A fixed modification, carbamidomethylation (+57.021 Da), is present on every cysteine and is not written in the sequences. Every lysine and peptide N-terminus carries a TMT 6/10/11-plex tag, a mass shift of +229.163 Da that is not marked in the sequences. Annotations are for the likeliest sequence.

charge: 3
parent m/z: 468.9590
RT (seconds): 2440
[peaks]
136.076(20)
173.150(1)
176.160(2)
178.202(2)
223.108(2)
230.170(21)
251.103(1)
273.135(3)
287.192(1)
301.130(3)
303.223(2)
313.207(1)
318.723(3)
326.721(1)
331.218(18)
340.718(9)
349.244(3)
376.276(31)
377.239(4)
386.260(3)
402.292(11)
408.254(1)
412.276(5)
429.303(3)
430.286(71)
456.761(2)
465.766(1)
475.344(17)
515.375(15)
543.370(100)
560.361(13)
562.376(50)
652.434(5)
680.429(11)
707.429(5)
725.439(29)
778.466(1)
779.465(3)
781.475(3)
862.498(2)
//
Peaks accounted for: {"136.076": "immonium Y", "223.108": "int. YS-28", "230.170": "tag ion", "251.103": "int. YS", "273.135": "int. HY-28", "301.130": "int. HY", "303.223": "a1", "331.218": "b1", "340.718": "b4(2+)", "376.276": "y1", "402.292": "a2", "412.276": "b2-18", "430.286": "b2", "456.761": "b6-18(2+)", "465.766": "b6(2+)", "475.344": "y2", "515.375": "a3", "543.370": "b3", "562.376": "y3", "652.434": "a4", "680.429": "b4", "707.429": "y4-18", "725.439": "y4", "862.498": "y5"}
Putative IDs:
1. TVIHYSVK | 0.99
Mods: only the fixed ones | Molecular formula: C60[13C]8H111N13[15N]2O16 | Calculated monoisotopic mass: 1403.8542 Da | Explained intensity: 90% | Cleavages seen: 7 of 7 | From protein: Cysteine sulfinic acid decarboxylase (Csad, Q9DBE0) | Position in protein: 76-83 | Neutral mass: 1403.855 Da

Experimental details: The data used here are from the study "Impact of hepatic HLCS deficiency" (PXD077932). Species of origin: Mus musculus. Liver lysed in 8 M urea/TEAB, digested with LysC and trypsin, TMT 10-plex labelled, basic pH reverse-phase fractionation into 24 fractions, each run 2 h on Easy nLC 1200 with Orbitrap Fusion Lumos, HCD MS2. Sample conditions: run type: fraction series; material: liver; genotype: Hlcs floxed; time: 24 h fasted; tmt mix: eGFP-injected control and iCre-injected Hlcs liver knockout; fraction: 11. Proteins were digested with trypsin. The mass spectrometer used was Orbitrap Fusion Lumos, with HCD as the fragmentation method.